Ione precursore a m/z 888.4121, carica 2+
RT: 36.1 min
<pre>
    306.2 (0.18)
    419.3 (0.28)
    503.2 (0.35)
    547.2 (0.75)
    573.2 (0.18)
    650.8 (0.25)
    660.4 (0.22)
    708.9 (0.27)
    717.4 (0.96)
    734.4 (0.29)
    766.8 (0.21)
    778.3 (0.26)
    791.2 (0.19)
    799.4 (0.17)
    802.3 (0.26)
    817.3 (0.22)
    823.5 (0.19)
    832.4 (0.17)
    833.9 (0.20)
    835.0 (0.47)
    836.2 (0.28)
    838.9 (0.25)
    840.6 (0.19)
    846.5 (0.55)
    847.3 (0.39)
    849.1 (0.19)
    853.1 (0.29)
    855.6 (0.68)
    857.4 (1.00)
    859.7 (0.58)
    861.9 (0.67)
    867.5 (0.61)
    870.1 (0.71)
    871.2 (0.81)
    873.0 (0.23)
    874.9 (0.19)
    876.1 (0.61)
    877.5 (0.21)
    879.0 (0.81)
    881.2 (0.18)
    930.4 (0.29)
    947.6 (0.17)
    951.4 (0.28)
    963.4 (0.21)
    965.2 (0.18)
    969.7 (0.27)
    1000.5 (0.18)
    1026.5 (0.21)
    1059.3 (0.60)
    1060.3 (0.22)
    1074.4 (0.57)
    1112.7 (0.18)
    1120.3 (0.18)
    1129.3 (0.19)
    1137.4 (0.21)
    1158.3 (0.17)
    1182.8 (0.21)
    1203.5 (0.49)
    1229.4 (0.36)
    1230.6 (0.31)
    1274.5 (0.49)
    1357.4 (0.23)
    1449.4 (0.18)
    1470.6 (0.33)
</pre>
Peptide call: N(deam)ADEAAEDLEGLQIMR (95%)
Chemical formula: C72H118N20O30S; Calculated monoisotopic mass: 1774.8043 Da; Matched intensity: 35%; Cleavages seen: 10 of 15; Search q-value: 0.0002; Source protein: Flavodoxin family protein (B2M23_09710, A0AAC9QUH4); Taxon: Eubacterium limosum; Measured neutral mass: 1774.810 Da
Fragment ions: 306.2 y2, 419.3 y3, 547.2 y4, 660.4 y5, 717.4 y6, 846.5 y7, 1074.4 y9, 1203.5 y10, 1274.5 y11, 573.2 b6, 817.3 b8, 930.4 b9, 1059.3 b10, 1229.4 b12, 1357.4 b13, 1470.6 b14, 879.0 prec-H2O++, 1060.3 b10 isotope

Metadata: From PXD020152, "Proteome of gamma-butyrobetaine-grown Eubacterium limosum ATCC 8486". Biological source: Eubacterium limosum. Experimental condition: strain: ATCC 8486; genome: CP019962.1; material: cells; treatment: gamma-butyrobetaine as growth substrate; dose: 50 mM; medium: defined anaerobic low salt medium. Proteins were proteolysed with trypsin. Instrument for these spectra: Orbitrap Fusion. Expect fragment mass errors of up to 0.5 m/z.